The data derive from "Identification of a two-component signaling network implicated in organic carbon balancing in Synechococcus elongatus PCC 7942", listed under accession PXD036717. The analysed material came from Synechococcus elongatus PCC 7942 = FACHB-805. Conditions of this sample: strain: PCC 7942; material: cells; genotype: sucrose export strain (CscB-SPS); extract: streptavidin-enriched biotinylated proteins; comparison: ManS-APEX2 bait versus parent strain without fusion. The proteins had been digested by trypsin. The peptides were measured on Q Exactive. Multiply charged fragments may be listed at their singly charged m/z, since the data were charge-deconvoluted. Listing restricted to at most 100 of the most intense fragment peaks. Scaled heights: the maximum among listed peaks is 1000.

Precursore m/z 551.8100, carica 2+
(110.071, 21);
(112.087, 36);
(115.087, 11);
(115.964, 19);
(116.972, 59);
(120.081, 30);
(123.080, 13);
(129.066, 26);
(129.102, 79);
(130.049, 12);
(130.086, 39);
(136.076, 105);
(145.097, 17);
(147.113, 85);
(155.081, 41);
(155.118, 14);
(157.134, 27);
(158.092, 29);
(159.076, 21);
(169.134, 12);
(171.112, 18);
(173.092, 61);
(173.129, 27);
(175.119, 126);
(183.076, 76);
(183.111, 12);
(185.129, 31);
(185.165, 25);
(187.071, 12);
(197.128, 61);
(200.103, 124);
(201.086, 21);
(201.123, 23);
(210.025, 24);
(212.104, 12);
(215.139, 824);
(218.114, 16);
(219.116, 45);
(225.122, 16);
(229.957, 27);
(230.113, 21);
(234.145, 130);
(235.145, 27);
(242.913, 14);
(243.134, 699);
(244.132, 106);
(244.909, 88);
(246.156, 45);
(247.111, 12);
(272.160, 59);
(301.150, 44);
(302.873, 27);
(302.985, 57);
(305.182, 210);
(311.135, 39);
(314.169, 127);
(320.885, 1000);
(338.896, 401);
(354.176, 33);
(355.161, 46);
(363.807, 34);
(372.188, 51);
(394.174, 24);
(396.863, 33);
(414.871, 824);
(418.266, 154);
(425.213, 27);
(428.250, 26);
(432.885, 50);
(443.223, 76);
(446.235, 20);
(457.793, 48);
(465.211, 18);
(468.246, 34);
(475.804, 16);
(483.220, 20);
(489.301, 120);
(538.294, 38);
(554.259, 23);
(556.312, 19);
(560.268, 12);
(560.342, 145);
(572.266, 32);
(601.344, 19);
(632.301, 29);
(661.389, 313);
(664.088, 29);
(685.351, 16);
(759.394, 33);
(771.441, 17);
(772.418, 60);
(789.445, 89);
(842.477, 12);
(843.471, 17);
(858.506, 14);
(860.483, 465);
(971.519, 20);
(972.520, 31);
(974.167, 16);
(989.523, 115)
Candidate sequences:
1. IEAQTAAIASK (99%)
Modified residues: none; Calculated monoisotopic mass: 1101.6030 Da; Precursor error: +2.2 ppm; Intensity explained: 50%; Cleavages seen: 10 of 10; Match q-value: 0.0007; Observed mass: 1101.605 Da; Order not fixed by the main ion series: none
Peak annotations:
129.10 y1-H2O+
130.09 y1-NH3+
145.10 int TA-CO
147.11 y1+
155.08 int TA-H2O
157.13 int AI-CO
159.08 int AS
173.09 int TA
183.08 int EA-H2O
185.13 int AI
200.10 int AQ
201.09 int EA
212.10 int QT-H2O
215.14 a2+
225.12 b2-H2O+
230.11 int QT
234.15 y2+
243.13 b2+
272.16 y6-NH3++
301.15 int AQT
305.18 y3+
314.17 b3+
372.19 int AQTA
418.27 y4+
489.30 y5+
560.34 y6+
661.39 y7+
685.35 b7+
771.44 y8-H2O+
772.42 y8-NH3+
789.45 y8+
842.48 y9-H2O+
860.48 y9+
971.52 y10-H2O+
989.52 y10+